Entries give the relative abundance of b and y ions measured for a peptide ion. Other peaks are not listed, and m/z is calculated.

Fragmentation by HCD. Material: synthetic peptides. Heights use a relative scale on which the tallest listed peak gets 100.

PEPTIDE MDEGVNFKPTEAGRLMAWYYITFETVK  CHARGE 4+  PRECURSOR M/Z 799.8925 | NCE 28
147.113, int 31 y1
246.181, int 13 y2
247.075, int 52 b2
347.229, int 21 y3
376.117, int 10 b3
433.139, int 9 b4
476.271, int 18 y4
532.207, int 9 b5
582.303, int 10 y9²⁺
623.340, int 28 y5
724.388, int 100 y6
776.381, int 10 y12²⁺
837.472, int 71 y7
889.121, int 15 y22³⁺
910.974, int 9 y14²⁺
924.443, int 37 b17²⁺
939.485, int 16 y15²⁺
941.151, int 29 y24³⁺
984.165, int 31 y25³⁺
1000.535, int 49 y8
1017.486, int 48 b26³⁺
1018.466, int 42 b9
1022.507, int 52 y26³⁺
1039.524, int 12 y17²⁺
1099.014, int 47 b19²⁺
1138.575, int 73 y19²⁺
1163.598, int 16 y9
1180.546, int 17 b20²⁺
1349.678, int 9 y10

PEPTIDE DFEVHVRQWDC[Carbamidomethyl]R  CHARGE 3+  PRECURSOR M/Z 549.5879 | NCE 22
263.103, int 19 b2
335.150, int 37 y2
392.145, int 19 b3
442.225, int 3 b7²⁺
460.711, int 14 y6²⁺
491.214, int 3 b4
506.254, int 3 b8²⁺
510.246, int 23 y7²⁺
578.775, int 60 y8²⁺
599.294, int 4 b9²⁺
628.309, int 51 y9²⁺
656.807, int 53 b10²⁺
692.831, int 100 y10²⁺
727.341, int 6 b6

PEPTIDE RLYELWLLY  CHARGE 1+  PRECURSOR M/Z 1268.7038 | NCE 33
562.298, int 100 b4
861.462, int 39 b6
974.546, int 60 b7
1087.630, int 92 b8

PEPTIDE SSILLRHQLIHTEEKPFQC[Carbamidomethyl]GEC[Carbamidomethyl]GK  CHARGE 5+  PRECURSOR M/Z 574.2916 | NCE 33
147.113, int 58 y1
175.071, int 89 b2
204.134, int 33 y2
288.155, int 12 b3
364.165, int 51 y3
524.817, int 19 b9²⁺
541.723, int 34 y9²⁺
550.229, int 59 y5
569.580, int 73 y14³⁺
607.275, int 18 y15³⁺
710.260, int 100 y6
733.342, int 19 y18³⁺
734.813, int 35 y12²⁺
785.337, int 94 y13²⁺
823.070, int 20 y20³⁺
829.455, int 19 b14²⁺
838.318, int 25 y7
853.867, int 66 y14²⁺
910.409, int 23 y15²⁺
985.387, int 20 y8
1082.439, int 66 y9
1210.534, int 15 y10